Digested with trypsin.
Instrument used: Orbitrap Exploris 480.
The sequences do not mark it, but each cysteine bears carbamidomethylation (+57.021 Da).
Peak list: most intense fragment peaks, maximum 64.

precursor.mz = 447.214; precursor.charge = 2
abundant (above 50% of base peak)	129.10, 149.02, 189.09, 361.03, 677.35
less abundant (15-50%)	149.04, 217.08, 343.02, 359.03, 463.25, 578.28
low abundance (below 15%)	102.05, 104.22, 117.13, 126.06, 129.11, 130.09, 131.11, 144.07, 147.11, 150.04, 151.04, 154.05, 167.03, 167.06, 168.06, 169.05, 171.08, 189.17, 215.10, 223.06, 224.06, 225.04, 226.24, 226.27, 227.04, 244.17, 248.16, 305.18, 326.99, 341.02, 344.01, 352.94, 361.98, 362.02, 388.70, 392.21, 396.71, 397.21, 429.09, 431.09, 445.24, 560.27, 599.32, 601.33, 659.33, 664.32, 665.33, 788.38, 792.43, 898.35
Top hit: SEVDASGTK, confident, 99%
Modifications: none | Formula: C35H60N10O17 | Explained intensity: 39% | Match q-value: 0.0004 | Observed mass: 892.413 Da | Order not fixed by the main ion series: S1-E2
Assignments: imm E (102.05) | y1-18 (129.10) | y1-17 (130.09) | y1 (147.11) | a2 (189.09) | b2 (217.08) | y2 (248.16) | y3 (305.18) | y4 (392.21) | y5-18 (445.24) | y5 (463.25) | y6-18 (560.27) | y6 (578.28) | y7-18 (659.33) | y7 (677.35) | y8-18 (788.38)